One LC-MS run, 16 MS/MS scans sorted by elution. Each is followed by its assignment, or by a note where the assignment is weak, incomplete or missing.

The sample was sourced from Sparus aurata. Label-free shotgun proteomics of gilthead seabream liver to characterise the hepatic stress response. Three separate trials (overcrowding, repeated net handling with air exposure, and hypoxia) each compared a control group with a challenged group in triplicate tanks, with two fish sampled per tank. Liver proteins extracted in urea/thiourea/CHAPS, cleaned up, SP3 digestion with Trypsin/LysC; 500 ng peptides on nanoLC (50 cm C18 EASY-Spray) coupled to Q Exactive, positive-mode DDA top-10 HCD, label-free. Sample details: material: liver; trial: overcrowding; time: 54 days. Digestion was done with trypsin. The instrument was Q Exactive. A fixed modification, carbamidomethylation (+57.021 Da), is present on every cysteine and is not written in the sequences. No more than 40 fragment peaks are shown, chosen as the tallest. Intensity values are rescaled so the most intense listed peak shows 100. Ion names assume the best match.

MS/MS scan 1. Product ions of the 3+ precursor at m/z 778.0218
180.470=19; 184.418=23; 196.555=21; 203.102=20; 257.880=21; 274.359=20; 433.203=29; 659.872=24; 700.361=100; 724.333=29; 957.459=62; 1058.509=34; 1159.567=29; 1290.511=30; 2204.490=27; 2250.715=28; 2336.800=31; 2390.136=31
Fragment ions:
203.102: int TT
433.203: y3
700.361: y6
957.459: y8
1058.509: y9
1159.567: y10
Peptide: NPQTSTETADQTTEQPAVEER (0.90)
Explained intensity: 47%
Taxon: Sparus aurata
Observed mass: 2331.044 Da
Order taken from the database: N1-Q11, E14-Q15, P16-V18, E19-R21

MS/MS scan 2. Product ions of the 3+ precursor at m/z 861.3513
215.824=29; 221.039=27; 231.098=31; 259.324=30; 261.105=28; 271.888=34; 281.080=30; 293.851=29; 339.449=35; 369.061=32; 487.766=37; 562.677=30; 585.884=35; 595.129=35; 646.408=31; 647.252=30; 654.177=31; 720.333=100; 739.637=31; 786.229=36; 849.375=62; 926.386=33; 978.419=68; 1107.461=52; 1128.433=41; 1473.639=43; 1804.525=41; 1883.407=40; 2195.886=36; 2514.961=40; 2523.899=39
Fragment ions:
720.333: y6
849.375: y7
978.419: y8
1107.461: y9
2195.886: y19
Peptide: QEEGERGQDDTTEEEEGMEVER (0.60)
Observed mass: 2581.032 Da

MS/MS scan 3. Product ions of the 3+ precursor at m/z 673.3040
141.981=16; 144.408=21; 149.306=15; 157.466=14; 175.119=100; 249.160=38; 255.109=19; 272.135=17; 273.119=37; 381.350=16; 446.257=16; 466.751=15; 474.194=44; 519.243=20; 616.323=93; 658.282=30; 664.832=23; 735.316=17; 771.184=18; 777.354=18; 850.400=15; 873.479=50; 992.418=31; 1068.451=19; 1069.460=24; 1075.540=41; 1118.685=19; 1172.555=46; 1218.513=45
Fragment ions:
249.160: a2
273.119: int GSAG
519.243: y4
658.282: y12++
735.316: y6
992.418: y9
1218.513: y11
Peptide: LYGSAGGPPPEGAESEQDEK (0.90)
Explained intensity: 25%
Taxon: Sparus aurata
Observed mass: 2016.890 Da
Order taken from the database: L1-P8, P10-E11, G12-E14, S15-E16, Q17-K20

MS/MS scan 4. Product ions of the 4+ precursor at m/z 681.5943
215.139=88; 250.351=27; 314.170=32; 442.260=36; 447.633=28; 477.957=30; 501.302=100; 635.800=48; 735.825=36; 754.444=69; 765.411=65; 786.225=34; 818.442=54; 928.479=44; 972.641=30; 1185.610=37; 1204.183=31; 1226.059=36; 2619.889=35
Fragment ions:
215.139: a2
314.170: b3
501.302: y5
635.800: b13-H2O++
765.411: y7
928.479: y8
1185.610: y11
Peptide: ELAAHQSGHNSGVIHSGIYYTPGSLK (0.60)
Observed mass: 2722.348 Da

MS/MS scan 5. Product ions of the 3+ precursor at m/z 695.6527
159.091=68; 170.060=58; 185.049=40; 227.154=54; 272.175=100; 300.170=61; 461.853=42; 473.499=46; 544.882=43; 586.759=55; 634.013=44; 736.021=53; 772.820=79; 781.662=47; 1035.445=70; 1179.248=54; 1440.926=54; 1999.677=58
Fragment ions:
159.091: immonium W
272.175: a2
300.170: b2
586.759: y11++
772.820: y15++
1035.445: y10
Peptide: WLQLGAEDHGMAEEQTGGR (0.60)
Observed mass: 2083.936 Da

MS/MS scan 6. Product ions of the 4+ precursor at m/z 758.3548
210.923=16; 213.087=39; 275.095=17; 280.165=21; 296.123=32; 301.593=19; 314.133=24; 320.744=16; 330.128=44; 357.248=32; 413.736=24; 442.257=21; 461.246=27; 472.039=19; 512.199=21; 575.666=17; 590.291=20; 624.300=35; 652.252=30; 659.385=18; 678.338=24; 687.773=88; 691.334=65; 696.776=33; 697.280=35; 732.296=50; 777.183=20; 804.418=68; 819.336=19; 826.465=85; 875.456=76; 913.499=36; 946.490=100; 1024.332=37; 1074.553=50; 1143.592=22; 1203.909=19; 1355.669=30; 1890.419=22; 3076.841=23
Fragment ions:
213.087: int PD
296.123: int DTP-H2O
314.133: int DTP
357.248: y3
413.736: y8++
652.252: b11-H2O++
678.338: y13++
687.773: b12-H2O++
696.776: b12++
697.280: b12++ iso1
732.296: b13++
826.465: y8
913.499: y9
1024.332: b8
1143.592: y11
1355.669: y13
Peptide: ECHDHEDTPVTAAVLPDTESPAATEPLK (0.90)
Explained intensity: 44%
Taxon: Sparus aurata
Observed mass: 3029.390 Da
Order taken from the database: E1-T8, P9-A12, V14-L15, P16-D17, T18-E19, P21-E25, P26-K28
Likely also present: EAELQAALTEAQSR, 2+, precursor 758.88. Ions: b3 330.128, y4 461.246, y5 590.291, y6 691.334, y7 804.418, y8 875.456, y9 946.490, y10 1074.553

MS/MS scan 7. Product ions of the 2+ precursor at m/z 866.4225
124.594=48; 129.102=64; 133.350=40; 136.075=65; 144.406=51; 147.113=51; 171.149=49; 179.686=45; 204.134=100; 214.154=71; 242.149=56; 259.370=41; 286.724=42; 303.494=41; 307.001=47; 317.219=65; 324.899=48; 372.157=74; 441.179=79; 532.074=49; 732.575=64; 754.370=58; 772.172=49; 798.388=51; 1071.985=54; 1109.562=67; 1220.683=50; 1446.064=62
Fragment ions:
129.102: y1-H2O
136.075: immonium Y
147.113: y1
204.134: y2
214.154: a2
242.149: b2
317.219: y3
372.157: b3-NH3
1109.562: y12
Peptide: QIM(+15.99)SFGSGYGGNSLLGK (0.90)
Explained intensity: 39%
Taxon: Sparus aurata
Observed mass: 1730.830 Da
Order taken from the database: Q1-I2, M3-F5, G6-L14

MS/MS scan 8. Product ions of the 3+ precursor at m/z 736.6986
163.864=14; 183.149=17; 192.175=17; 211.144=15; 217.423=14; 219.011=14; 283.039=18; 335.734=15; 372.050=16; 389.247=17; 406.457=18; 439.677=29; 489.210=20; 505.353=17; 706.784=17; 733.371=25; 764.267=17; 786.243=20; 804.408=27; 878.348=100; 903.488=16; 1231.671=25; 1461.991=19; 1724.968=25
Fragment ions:
439.677: y7++
489.210: y8++
764.267: y6-NH3
878.348: y7
1231.671: b11
Peptide: FKPGDTVIPLYVPQCGECK (0.60)
Observed mass: 2207.074 Da

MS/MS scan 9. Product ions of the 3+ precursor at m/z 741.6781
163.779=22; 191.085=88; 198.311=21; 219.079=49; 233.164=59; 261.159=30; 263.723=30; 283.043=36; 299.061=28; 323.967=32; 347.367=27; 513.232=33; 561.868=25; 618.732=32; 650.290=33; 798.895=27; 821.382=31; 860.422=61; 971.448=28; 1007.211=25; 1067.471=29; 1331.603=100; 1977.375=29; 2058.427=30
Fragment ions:
191.085: a2
219.079: b2
233.164: int FI-CO
261.159: int FI
513.232: y4
650.290: y5
860.422: y7
971.448: b9-H2O
1331.603: y11
Peptide: SMEGVFIQPNMEPLHHDEL (0.90)
Explained intensity: 53%
Taxon: Sparus aurata
Observed mass: 2222.012 Da
Order taken from the database: S1-M2, E3-Q8, P9-E12, P13-L14, H16-L19

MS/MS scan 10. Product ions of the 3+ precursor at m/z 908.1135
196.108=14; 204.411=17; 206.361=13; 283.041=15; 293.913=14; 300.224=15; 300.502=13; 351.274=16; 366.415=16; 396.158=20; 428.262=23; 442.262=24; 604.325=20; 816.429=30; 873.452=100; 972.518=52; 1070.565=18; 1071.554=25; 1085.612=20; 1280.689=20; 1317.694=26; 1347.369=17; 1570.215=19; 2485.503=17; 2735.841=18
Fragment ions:
396.158: b3
816.429: y8
873.452: y9
972.518: y10
1085.612: y11
Peptide: TMYISGQLGMDPASGQLVGGGVQAQTR (0.60)
Observed mass: 2721.319 Da

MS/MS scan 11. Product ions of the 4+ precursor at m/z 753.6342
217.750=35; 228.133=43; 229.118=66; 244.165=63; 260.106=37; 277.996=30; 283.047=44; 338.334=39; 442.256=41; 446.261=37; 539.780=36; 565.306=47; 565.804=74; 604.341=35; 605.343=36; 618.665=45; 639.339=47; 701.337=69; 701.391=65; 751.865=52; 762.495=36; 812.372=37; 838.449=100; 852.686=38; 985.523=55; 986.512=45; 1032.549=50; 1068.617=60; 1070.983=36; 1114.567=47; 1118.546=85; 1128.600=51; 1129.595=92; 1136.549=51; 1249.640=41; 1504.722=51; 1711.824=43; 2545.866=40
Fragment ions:
701.337: y12++
701.391: y6
751.865: y13++
838.449: y7
985.523: y8
1114.567: y9
1118.546: b11-H2O
1136.549: b11
1249.640: b12
Peptide: LLASHPEADTTIIFTTGEEFHANEIVR (0.90)
Explained intensity: 30%
Taxon: Sparus aurata
Observed mass: 3010.508 Da
Order taken from the database: L1-T11, I13-F14, T16-E18, A22-R27

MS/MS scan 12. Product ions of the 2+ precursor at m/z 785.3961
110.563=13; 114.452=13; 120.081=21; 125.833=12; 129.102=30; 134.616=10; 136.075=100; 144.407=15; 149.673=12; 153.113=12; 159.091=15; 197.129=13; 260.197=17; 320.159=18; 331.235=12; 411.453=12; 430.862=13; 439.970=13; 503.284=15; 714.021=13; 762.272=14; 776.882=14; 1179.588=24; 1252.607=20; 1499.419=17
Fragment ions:
120.081: immonium F
129.102: a2
136.075: immonium Y
260.197: y2
320.159: b3
503.284: y4
776.882: precursor-NH3++
1179.588: y10
Peptide: GVYASEAEFLQDLK (0.90)
Explained intensity: 51%
Taxon: Sparus aurata
Observed mass: 1568.778 Da
Order taken from the database: G1-Y3, S5-L10, Q11-D12, L13-K14

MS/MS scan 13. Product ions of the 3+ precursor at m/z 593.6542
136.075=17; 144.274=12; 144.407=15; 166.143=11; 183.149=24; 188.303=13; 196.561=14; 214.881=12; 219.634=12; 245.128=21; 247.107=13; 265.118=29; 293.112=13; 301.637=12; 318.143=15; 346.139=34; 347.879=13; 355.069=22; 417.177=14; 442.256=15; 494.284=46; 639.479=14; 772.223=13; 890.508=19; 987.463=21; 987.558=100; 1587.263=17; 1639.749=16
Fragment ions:
136.075: immonium Y
245.128: int FP
265.118: a2
293.112: b2
346.139: b3-H2O
417.177: b4-H2O
494.284: y8++
890.508: y7
987.558: y8
Peptide: EYAAFPLPFIRPETK (0.60)
Observed mass: 1777.941 Da

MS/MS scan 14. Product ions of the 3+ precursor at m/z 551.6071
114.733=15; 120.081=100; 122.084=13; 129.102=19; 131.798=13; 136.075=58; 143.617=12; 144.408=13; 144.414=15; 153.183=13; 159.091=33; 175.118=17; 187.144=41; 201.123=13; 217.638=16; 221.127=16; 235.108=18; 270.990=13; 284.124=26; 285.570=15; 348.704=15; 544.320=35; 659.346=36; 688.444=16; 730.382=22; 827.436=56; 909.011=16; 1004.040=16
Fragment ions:
120.081: immonium F
136.075: immonium Y
159.091: immonium W
175.118: y1
187.144: a2
284.124: int PAD
544.320: y4
659.346: y5
730.382: y6
827.436: y7
Peptide: TLDFWYPADLQQR (0.90)
Explained intensity: 61%
Taxon: Sparus aurata
Observed mass: 1651.799 Da
Order taken from the database: T1-Y6, L10-Q12

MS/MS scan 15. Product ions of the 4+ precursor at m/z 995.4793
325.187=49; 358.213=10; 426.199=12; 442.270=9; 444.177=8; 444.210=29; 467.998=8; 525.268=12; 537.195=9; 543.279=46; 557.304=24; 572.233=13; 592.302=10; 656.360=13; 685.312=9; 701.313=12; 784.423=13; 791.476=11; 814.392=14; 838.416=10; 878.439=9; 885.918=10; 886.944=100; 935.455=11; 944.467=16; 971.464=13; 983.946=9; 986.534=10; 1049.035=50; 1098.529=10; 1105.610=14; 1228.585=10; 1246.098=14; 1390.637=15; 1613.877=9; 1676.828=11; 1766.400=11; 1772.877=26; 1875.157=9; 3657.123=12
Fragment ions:
325.187: int PLN
358.213: int FPL
426.199: b5-H2O
444.210: b5
525.268: b6-H2O
543.279: b6
656.360: b7
784.423: b8
791.476: y6
838.416: y14++
878.439: y15-NH3++
886.944: y15++
935.455: y16-NH3++
1049.035: y18++
1098.529: b11
1105.610: y9
1390.637: b13
1772.877: y15
Peptide: SGDLAVIQQGEEYVMDFPLNPPTEQDANEFRDIIK (0.90)
Explained intensity: 64%
Taxon: Sparus aurata
Observed mass: 3977.888 Da
Order taken from the database: S1-A5, Q9-E11, E12-Y13, V14-F17, P18-N20, P22-D26, A27-E29, F30-K35

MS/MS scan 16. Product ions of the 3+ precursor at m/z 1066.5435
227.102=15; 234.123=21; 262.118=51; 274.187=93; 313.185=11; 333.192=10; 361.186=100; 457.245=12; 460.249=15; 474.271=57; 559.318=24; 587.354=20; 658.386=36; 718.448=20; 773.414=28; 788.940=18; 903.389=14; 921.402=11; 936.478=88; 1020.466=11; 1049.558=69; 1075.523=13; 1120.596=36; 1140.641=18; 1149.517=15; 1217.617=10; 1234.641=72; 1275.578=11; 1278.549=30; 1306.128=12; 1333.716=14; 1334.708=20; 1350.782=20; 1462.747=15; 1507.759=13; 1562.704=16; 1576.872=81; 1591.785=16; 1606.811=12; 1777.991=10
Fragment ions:
234.123: a2
262.118: b2
274.187: y2
333.192: a3
361.186: b3
457.245: b4-NH3
460.249: y4
474.271: b4
559.318: y5
587.354: b5
658.386: y6
773.414: y7
936.478: y8
1049.558: y9
1120.596: y10
1217.617: b11-NH3
1234.641: b11
1306.128: y24++
1333.716: y12
1334.708: y12 iso1
1462.747: y13
1507.759: b14
1591.785: y14
1606.811: b15
Peptide: NFVLIPQHTSPDSAVEEVNALYDVVADVR (0.99)
Explained intensity: 73%
Taxon: Sparus aurata
Observed mass: 3196.609 Da
Order taken from the database: N1-F2, P6-P11, D12-A14, V18-N19, A26-D27, V28-R29